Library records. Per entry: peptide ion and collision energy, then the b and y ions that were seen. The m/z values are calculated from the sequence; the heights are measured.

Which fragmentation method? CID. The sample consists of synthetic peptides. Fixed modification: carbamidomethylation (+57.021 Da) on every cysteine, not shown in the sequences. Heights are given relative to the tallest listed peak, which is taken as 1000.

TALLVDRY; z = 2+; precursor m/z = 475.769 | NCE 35
(173.092, 250) [b2],(182.081, 120) [y1],(286.176, 430) [b3],(338.182, 50) [y2]
(385.232, 140) [b7^2+],(389.727, 300) [y6^2+],(399.260, 430) [b4],(425.245, 20) [y7^2+]
(453.209, 520) [y3],(498.329, 220) [b5],(552.278, 1000) [y4],(613.356, 20) [b6]
(665.362, 620) [y5],(769.457, 210) [b7],(778.446, 540) [y6]

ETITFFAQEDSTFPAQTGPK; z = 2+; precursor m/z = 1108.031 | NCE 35
(402.235, 40) [y4],(530.293, 30) [y5],(574.783, 40) [y11^2+],(592.298, 30) [b5]
(601.330, 20) [y6],(698.383, 1000) [y7],(703.333, 20) [y13^2+],(739.366, 20) [b6]
(810.403, 20) [b7],(845.452, 360) [y8],(885.920, 10) [y16^2+],(936.444, 50) [y17^2+]
(938.462, 30) [b8],(946.499, 120) [y9],(1033.531, 140) [y10],(1067.504, 60) [b9]
(1148.558, 210) [y11],(1182.531, 80) [b10],(1269.563, 40) [b11],(1277.601, 200) [y12]
(1370.611, 70) [b12],(1405.659, 160) [y13],(1476.697, 190) [y14],(1517.679, 170) [b13]
(1623.765, 130) [y15],(1685.769, 20) [b15],(1770.833, 30) [y16],(1813.828, 20) [b16]
(1914.876, 30) [b17]

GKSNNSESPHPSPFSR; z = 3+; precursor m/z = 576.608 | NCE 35
(186.124, 50) [b2],(253.640, 10) [y4^2+],(273.156, 10) [b3],(345.682, 80) [y6^2+]
(387.199, 10) [b4],(409.219, 10) [y3],(414.212, 170) [y7^2+],(462.738, 40) [y8^2+]
(501.242, 30) [b5],(506.272, 380) [y4],(519.734, 340) [b10^2+],(568.260, 230) [b11^2+]
(570.775, 120) [y10^2+],(593.304, 50) [y5],(611.776, 40) [b12^2+],(614.291, 110) [y11^2+]
(660.302, 10) [b13^2+],(671.313, 120) [y12^2+],(690.357, 720) [y6],(717.316, 90) [b7]
(728.334, 200) [y13^2+],(733.837, 20) [b14^2+],(771.850, 1000) [y14^2+],(777.353, 10) [b15^2+]
(804.348, 40) [b8],(827.416, 30) [y7],(901.401, 30) [b9],(924.469, 50) [y8]
(1011.501, 20) [y9],(1038.460, 60) [b10]

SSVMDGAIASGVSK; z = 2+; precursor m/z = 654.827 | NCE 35
(234.145, 180) [y2],(274.140, 140) [b3],(333.213, 50) [y3],(390.235, 350) [y4]
(405.180, 120) [b4],(477.267, 730) [y5],(518.261, 60) [y11^2+],(520.207, 250) [b5]
(548.304, 1000) [y6],(567.795, 370) [y12^2+],(577.229, 60) [b6],(648.266, 40) [b7]
(661.388, 370) [y7],(732.425, 150) [y8],(761.350, 390) [b8],(789.446, 660) [y9]
(832.387, 310) [b9],(904.473, 780) [y10],(919.419, 210) [b10],(976.440, 40) [b11]
(1035.514, 590) [y11],(1075.509, 360) [b12],(1134.582, 60) [y12],(1162.541, 90) [b13]

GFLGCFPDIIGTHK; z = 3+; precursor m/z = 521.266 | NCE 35
(205.097, 100) [b2],(318.181, 80) [b3],(375.203, 20) [b4],(514.282, 40) [y9^2+]
(594.298, 80) [y10^2+],(622.808, 940) [y11^2+],(679.350, 1000) [y12^2+]

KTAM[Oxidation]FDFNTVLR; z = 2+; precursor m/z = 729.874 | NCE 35
(230.150, 48) [b2],(288.203, 95) [y2],(301.187, 32) [b3],(355.663, 16) [b6^2+]
(375.219, 16) [y6^2+],(387.271, 79) [y3],(429.197, 32) [b7^2+],(432.732, 79) [y7^2+]
(448.222, 32) [b4],(486.218, 63) [b8^2+],(488.319, 143) [y4],(536.742, 32) [b9^2+]
(579.784, 95) [y9^2+],(586.276, 32) [b10^2+],(595.291, 79) [b5],(602.362, 206) [y5]
(615.303, 63) [y10^2+],(642.818, 32) [b11^2+],(665.827, 206) [y11^2+],(710.318, 524) [b6]
(749.430, 1000) [y6],(857.386, 32) [b7],(864.457, 571) [y7],(971.429, 48) [b8]
(1011.526, 841) [y8],(1158.561, 222) [y9],(1171.545, 48) [b10],(1229.598, 444) [y10]
(1284.629, 111) [b11],(1330.646, 444) [y11]

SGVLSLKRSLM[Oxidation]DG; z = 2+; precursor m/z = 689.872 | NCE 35
(244.129, 83) [b3],(338.102, 42) [y3],(357.213, 83) [b4],(444.245, 42) [b5]
(511.769, 83) [y9^2+],(521.324, 83) [b10^2+],(557.329, 42) [b6],(568.311, 292) [y10^2+]
(594.842, 83) [b11^2+],(617.845, 83) [y11^2+],(646.356, 83) [y12^2+],(652.356, 1000) [b12^2+]
(822.414, 250) [y7],(841.525, 125) [b8],(928.557, 42) [b9],(935.498, 167) [y8]
(1022.530, 250) [y9],(1041.641, 83) [b10],(1135.614, 42) [y10]

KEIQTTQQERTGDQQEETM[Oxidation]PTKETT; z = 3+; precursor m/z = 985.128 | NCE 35
(351.195, 12) [b6^2+],(371.229, 25) [b3],(478.251, 37) [y4],(600.335, 12) [b5]
(621.826, 12) [b10^2+],(672.349, 25) [b11^2+],(676.351, 173) [y6],(701.383, 49) [b6]
(758.374, 1000) [b13^2+],(805.846, 37) [y14^2+],(822.403, 62) [b14^2+],(823.387, 74) [y7]
(829.441, 25) [b7],(886.432, 74) [b15^2+],(924.434, 222) [y8],(934.421, 111) [y16^2+]
(950.953, 123) [b16^2+],(957.500, 247) [b8],(998.942, 12) [y17^2+],(1015.475, 148) [b17^2+]
(1053.477, 49) [y9],(1062.971, 37) [y18^2+],(1065.999, 136) [b18^2+],(1086.543, 74) [b9]
(1127.000, 25) [y19^2+],(1139.516, 420) [b19^2+],(1177.524, 99) [y20^2+],(1182.519, 37) [y10]
(1188.043, 25) [b20^2+],(1228.048, 161) [y21^2+],(1238.566, 123) [b21^2+],(1242.644, 12) [b10]
(1292.077, 99) [y22^2+],(1302.614, 74) [b22^2+],(1310.578, 12) [y11],(1348.619, 210) [y23^2+]
(1413.141, 210) [y24^2+],(1438.637, 148) [y12],(1515.740, 37) [b13]

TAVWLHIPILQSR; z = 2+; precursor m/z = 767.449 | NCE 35
(272.160, 20) [b3],(390.210, 20) [y3],(413.761, 20) [y7^2+],(458.240, 60) [b4]
(459.763, 10) [b8^2+],(482.290, 50) [y8^2+],(503.294, 30) [y4],(538.832, 30) [y9^2+]
(571.324, 80) [b5],(572.847, 20) [b10^2+],(616.378, 20) [y5],(631.872, 100) [y10^2+]
(680.393, 50) [b12^2+],(681.406, 110) [y11^2+],(708.383, 210) [b6],(713.430, 1000) [y6]
(716.925, 20) [y12^2+],(821.467, 430) [b7],(826.515, 310) [y7],(963.573, 620) [y8]
(1031.604, 20) [b9],(1076.657, 160) [y9],(1144.688, 20) [b10],(1262.737, 40) [y10]
(1272.746, 10) [b11]

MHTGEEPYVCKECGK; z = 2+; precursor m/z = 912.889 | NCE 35
(269.107, 120) [b2],(364.165, 90) [y3],(370.154, 70) [b3],(493.208, 80) [y4]
(556.218, 100) [b5],(570.762, 30) [y9^2+],(621.302, 90) [y5],(635.284, 30) [y10^2+]
(666.789, 220) [b11^2+],(685.261, 390) [b6],(728.316, 40) [y12^2+],(778.840, 550) [y13^2+]
(781.333, 310) [y6],(782.314, 90) [b7],(811.326, 60) [b13^2+],(839.837, 140) [b14^2+]
(847.369, 240) [y14^2+],(880.402, 170) [y7],(945.377, 80) [b8],(1043.465, 40) [y8]
(1044.446, 270) [b9],(1140.518, 1000) [y9],(1204.476, 80) [b10],(1269.560, 240) [y10]
(1332.571, 80) [b11],(1398.603, 40) [y11],(1455.624, 300) [y12],(1461.614, 50) [b12]
(1556.672, 280) [y13],(1621.644, 10) [b13]

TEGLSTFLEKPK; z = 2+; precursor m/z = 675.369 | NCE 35
(231.098, 120) [b2],(244.166, 140) [y2],(288.119, 260) [b3],(372.261, 200) [y3]
(401.203, 70) [b4],(431.755, 20) [y7^2+],(475.271, 60) [y8^2+],(488.235, 30) [b5]
(501.303, 140) [y4],(531.813, 50) [y9^2+],(553.790, 70) [b10^2+],(560.324, 1000) [y10^2+]
(589.283, 20) [b6],(602.316, 30) [b11^2+],(614.387, 220) [y5],(624.845, 130) [y11^2+]
(736.351, 20) [b7],(761.456, 280) [y6],(849.435, 20) [b8],(862.503, 360) [y7]
(949.535, 900) [y8],(978.478, 80) [b9],(1062.619, 70) [y9],(1106.573, 90) [b10]
(1119.641, 430) [y10],(1203.626, 20) [b11]

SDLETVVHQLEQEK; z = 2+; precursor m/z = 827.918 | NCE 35
(276.155, 30) [y2],(316.150, 40) [b3],(404.214, 100) [y3],(441.222, 40) [b8^2+]
(445.193, 70) [b4],(456.233, 40) [y7^2+],(505.767, 40) [y8^2+],(533.257, 120) [y4]
(546.241, 60) [b5],(555.301, 30) [y9^2+],(561.793, 10) [b10^2+],(605.825, 210) [y10^2+]
(626.314, 30) [b11^2+],(645.309, 110) [b6],(646.341, 220) [y5],(670.346, 140) [y11^2+]
(690.344, 30) [b12^2+],(726.888, 1000) [y12^2+],(744.377, 110) [b7],(754.865, 40) [b13^2+]
(774.399, 280) [y6],(784.402, 130) [y13^2+],(881.436, 200) [b8],(911.458, 970) [y7]
(1009.495, 230) [b9],(1010.527, 800) [y8],(1109.595, 250) [y9],(1122.579, 250) [b10]
(1210.643, 210) [y10],(1251.622, 380) [b11],(1339.685, 40) [y11],(1379.680, 220) [b12]
(1508.723, 180) [b13]